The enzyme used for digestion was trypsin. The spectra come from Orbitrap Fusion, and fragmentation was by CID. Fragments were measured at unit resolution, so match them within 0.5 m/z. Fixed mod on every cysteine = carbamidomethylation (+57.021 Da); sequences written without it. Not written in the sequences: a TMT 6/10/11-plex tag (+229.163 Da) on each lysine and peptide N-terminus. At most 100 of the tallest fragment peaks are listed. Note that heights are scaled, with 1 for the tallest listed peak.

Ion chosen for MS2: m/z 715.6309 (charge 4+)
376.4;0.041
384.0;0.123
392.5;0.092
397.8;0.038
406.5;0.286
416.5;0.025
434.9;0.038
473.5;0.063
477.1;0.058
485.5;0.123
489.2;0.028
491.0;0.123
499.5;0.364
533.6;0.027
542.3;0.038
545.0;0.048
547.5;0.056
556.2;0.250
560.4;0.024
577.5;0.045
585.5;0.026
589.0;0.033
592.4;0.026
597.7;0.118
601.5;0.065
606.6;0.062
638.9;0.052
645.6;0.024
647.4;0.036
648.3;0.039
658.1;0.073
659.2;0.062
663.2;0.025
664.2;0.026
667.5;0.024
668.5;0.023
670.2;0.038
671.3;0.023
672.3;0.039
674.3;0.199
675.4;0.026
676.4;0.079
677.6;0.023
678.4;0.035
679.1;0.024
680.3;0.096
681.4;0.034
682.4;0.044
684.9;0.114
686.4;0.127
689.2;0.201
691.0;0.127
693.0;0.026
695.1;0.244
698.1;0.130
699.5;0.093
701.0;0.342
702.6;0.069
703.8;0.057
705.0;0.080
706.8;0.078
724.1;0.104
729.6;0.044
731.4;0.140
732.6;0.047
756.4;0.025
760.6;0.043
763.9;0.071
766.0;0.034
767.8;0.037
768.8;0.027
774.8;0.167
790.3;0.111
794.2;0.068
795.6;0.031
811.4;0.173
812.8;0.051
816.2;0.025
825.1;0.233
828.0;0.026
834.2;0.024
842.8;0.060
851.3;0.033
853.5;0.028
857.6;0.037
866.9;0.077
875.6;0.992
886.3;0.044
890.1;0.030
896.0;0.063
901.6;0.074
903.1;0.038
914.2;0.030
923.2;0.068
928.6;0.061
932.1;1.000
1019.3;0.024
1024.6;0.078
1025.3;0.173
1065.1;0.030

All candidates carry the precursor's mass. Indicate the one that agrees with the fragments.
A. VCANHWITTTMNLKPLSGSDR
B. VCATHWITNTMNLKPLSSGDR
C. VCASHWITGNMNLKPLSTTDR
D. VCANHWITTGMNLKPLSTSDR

(A)
The number of matched b and y ions is 25 for A, 13 for B, 14 for C and 22 for D.

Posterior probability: 0.99
Peak labels:
b5^2: 406.5
b2: 489.2
b6^2: 499.5
b7^2: 556.2
b3: 560.4
b4: 674.3
b4 isotope: 675.4
y11^2: 724.1
y7: 731.4
y7 isotope: 732.6
b5: 811.4
y13^2: 825.1
y14^2: 875.6
y15^2: 932.1
y16^2: 1025.3